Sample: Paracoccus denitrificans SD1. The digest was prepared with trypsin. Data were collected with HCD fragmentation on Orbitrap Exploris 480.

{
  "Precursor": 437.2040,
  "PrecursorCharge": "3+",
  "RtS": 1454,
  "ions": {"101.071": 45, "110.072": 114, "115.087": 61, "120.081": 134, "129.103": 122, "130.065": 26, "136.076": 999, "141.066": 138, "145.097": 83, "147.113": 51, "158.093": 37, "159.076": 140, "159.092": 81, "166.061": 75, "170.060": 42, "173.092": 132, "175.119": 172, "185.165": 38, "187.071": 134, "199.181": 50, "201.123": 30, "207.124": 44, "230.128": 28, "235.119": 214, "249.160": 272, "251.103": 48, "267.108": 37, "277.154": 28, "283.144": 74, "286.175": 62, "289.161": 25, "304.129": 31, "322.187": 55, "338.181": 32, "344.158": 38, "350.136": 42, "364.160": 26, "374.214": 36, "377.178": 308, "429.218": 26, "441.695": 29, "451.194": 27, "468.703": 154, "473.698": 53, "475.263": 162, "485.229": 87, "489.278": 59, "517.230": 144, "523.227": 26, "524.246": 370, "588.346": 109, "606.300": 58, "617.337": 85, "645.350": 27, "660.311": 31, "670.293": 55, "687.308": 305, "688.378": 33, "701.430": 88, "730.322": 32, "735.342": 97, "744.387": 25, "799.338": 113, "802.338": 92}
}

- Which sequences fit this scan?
  LYPHEFSGGM(+15.99)R
Assignment confidence: confident
Alternative assignments: none close

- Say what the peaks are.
  175.119: y1
523.227: y5
670.293: y6
799.338: y7
468.703: y8 2+
517.230: y9 2+
277.154: b2
158.093: y1-NH3
606.300: y6-CH4SO
735.342: y7-CH4SO
485.229: y9-CH4SO 2+
249.160: a2
364.160: internal-PHE
110.072: immonium H
120.081: immonium F
136.076: immonium Y
Another precursor seems to contribute: WAQSLGGR (2+), giving y3 289.161, y5 489.278, y6 617.337, y7 688.378